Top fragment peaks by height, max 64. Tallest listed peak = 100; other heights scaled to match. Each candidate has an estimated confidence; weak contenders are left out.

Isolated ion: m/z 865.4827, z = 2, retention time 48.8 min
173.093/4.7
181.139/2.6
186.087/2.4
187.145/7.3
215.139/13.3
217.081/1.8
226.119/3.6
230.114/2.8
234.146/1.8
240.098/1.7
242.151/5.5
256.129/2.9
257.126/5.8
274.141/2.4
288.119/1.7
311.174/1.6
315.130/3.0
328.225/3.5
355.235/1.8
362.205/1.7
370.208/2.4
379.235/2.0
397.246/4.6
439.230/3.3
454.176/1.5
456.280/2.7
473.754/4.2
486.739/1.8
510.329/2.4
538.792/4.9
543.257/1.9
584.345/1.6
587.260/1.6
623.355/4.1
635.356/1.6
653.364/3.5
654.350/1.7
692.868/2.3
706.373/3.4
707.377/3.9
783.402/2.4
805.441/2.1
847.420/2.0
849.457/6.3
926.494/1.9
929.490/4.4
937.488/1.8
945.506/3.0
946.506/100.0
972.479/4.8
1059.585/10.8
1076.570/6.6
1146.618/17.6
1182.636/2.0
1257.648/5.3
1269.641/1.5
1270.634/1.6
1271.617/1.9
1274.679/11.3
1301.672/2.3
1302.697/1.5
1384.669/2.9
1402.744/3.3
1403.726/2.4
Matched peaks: y1 181.139, a2 187.145, b2 215.139, internal ES 217.081, internal LQ 242.151, internal QQ 257.126, b3 328.225, internal LLQ 355.235, internal LQQ 370.208, b4 456.280, y8++ 473.754, b5 584.345, y5 623.355, b6-H2O 653.364, b6-NH3 654.350, y12-H2O++ 692.868, y7 849.457, y8-NH3 929.490, y8 946.506, y9 1059.585, y10 1146.618, y11-NH3 1257.648, y11 1274.679, y12 1402.744
Likeliest peptide: TLLQQSLPPESQQVR[Label:13C(6)]
Certainty: confident
Modifications: a heavy SILAC label on R15
Molecular formula: C68[13C]6H126N22O25
Share of listed intensity explained: 68%
Bonds covered: 9 of 14
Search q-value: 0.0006
Protein match: ADP-ribosylation factor-binding protein GGA1 (GGA1, Q9UJY5)
Protein positions: 429-443
Organism: Homo sapiens
Measured neutral mass: 1728.951 Da

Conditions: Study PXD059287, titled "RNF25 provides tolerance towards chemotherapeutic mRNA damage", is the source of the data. Origin (species): Homo sapiens. Sample conditions: strain: HAP1; material: cells; dose: 5 µM; time: 4 hours; extract: diGly (ubiquitin remnant) peptide enrichment. The proteins underwent trypsin digestion. The spectra come from Q Exactive Plus, and fragmentation was by HCD.